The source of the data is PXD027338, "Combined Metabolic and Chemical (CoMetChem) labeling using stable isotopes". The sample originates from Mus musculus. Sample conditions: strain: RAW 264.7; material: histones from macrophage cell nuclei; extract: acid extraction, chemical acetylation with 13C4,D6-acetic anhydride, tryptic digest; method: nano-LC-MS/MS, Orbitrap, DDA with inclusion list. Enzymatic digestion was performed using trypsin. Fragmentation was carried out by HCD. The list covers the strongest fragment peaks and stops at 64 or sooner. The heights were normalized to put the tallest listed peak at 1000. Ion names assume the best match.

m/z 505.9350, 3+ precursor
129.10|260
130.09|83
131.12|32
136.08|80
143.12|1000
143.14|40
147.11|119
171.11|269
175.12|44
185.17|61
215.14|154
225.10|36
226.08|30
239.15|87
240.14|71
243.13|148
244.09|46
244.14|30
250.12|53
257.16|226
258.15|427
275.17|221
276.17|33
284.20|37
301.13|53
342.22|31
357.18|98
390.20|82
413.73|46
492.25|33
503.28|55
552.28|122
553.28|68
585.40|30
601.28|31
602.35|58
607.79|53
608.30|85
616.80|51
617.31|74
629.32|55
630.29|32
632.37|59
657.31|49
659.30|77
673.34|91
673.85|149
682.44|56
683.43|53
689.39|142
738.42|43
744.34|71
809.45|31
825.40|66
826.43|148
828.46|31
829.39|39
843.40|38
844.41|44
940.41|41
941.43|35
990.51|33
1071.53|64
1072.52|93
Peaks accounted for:
147.11: y1
275.17: y2
390.20: y3
503.28: y4
602.35: y5
689.39: y6
826.43: y7
413.73: y7(2+)
552.28: y9(2+)
616.80: y10(2+)
673.34: y11(2+)
171.11: b2
284.20: b3
129.10: y1-H2O
130.09: y1-NH3
257.16: y2-H2O
258.15: y2-NH3
243.13: y4-H2O(2+)
607.79: y10-H2O(2+)
143.12: a2
225.10: int(HS)
226.08: int(EN-H2O)
244.09: int(EN)
301.13: int(YH)
357.18: int(LEN)
136.08: Y immonium
673.85: y11(2+)+i
Best match: AVLENYHSVLDQK, 99%
Chemical formula: C67H106N18O22; Calculated mass: 1514.7729 Da; Mass error: +6.8 ppm; Intensity explained: 68%; From protein: Beta-glucuronidase (Gusb, P12265); Protein positions: 560-572; Protein's organism: Mus musculus; Measured neutral mass: 1514.783 Da; Order not fixed by the main ion series: A1-V2, N5-Y6